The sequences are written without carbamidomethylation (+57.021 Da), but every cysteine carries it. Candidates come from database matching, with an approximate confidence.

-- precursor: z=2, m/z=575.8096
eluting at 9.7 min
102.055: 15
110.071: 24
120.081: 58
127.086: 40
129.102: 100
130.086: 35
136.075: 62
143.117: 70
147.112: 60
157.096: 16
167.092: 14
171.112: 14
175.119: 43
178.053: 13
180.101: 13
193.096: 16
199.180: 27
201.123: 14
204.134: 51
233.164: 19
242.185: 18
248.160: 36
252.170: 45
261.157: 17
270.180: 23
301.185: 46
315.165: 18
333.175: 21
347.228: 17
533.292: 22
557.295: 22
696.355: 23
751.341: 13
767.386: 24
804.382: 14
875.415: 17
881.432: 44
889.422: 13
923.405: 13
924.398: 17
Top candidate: (fo)-KINAYADVTK
Confidence: probable
Close rivals: nothing close
Modifications: formylation on the N-terminus | Share of listed intensity explained: 47% | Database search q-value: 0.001 | Protein match: Large ribosomal subunit protein uL4 (rpl4, Q54Z69) | Position in protein: 172-181 | Residues the ladder does not order: A6-D7
Ions assigned:
m/z 129.102: a1
m/z 130.086: y1-NH3
m/z 136.075: imm Y
m/z 147.112: y1
m/z 157.096: b1
m/z 201.123: int VT
m/z 242.185: a2
m/z 248.160: y2
m/z 252.170: b2-H2O
m/z 270.180: b2
m/z 347.228: y3
m/z 533.292: y5
m/z 696.355: y6
m/z 767.386: y7
m/z 804.382: b7
m/z 881.432: y8

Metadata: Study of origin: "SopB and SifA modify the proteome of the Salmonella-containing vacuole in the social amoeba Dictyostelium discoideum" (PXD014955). Organisms in this study: Dictyostelium discoideum and Salmonella enterica subsp. enterica serovar Typhimurium str. 14028S. Experimental condition: fraction: gel slice 6. Protein digestion was performed with trypsin. Instrument = Q Exactive; fragmentation = HCD.